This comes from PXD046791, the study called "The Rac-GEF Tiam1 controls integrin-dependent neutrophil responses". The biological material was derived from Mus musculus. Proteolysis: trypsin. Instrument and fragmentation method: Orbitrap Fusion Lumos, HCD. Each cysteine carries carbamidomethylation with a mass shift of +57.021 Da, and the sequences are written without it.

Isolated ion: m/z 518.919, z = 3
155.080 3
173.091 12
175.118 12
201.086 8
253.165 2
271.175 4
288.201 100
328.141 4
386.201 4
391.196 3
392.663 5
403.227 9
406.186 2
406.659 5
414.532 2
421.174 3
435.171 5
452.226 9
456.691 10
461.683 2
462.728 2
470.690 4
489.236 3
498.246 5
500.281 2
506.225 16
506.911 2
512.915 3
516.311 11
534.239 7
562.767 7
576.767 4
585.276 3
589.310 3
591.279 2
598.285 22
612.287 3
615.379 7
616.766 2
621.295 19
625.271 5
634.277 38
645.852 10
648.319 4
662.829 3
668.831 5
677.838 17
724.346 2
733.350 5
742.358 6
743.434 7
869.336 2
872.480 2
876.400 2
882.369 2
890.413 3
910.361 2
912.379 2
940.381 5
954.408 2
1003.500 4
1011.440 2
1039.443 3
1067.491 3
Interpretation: AEISMLEGAVLDIR + a calcium ion in place of two protons (+37.947 Da) (site open), probability 0.90
Protein: Glutathione S-transferase class-mu 26 kDa isozyme (P08515)
Location: 90-103
Organism: Schistosoma japonicum
Neutral mass: 1553.735 Da
Peak annotations: a2 = 173.09, y1 = 175.12, b2 = 201.09, y2-NH3 = 271.18, y2 = 288.20, y3-NH3 = 386.20, y3 = 403.23, y11^3 = 414.53, y12^3 = 452.23, parent-H2O^3 = 512.92, y4 = 516.31, y11-H2O^2 = 612.29, y5 = 615.38, y11^2 = 621.30, y12-H2O^2 = 668.83, y12^2 = 677.84, y13-H2O^2 = 733.35, y13^2 = 742.36, y7 = 743.43, b8 = 869.34, a9 = 912.38, b9 = 940.38, a10 = 1011.44, b10 = 1039.44